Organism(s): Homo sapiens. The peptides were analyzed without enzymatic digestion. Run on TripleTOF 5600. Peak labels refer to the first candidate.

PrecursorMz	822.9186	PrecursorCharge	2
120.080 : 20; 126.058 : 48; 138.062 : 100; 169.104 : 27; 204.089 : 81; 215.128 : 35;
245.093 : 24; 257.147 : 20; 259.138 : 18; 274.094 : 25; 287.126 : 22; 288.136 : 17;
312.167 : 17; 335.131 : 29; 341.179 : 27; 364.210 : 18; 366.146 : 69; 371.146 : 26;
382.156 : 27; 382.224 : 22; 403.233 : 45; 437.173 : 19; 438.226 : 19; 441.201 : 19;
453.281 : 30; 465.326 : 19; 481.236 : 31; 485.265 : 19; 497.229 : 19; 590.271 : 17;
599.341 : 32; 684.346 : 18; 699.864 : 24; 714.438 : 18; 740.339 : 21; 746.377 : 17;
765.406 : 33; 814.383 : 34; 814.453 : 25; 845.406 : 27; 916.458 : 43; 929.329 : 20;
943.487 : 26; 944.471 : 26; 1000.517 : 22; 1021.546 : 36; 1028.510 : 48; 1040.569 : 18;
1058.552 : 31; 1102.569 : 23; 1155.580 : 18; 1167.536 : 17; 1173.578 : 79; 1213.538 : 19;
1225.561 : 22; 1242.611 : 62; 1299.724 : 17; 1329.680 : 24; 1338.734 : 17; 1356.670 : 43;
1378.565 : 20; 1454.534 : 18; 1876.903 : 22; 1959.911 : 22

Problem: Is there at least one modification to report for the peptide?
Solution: None.

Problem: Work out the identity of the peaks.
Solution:
y10	1173.578
b11	1242.611
b9	1028.510
y3	403.233
y8	916.458
y13^2+	765.406
b12^2+	699.864
y11	1329.680
y9	1102.569
a9	1000.517
b11-17	1225.561
y10-18	1155.580
y6	746.377

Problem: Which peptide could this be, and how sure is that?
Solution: DVTRAWGLEVDRVE 99%

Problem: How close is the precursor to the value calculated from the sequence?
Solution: m/z (calc) = 822.9206; error = -2.5 ppm.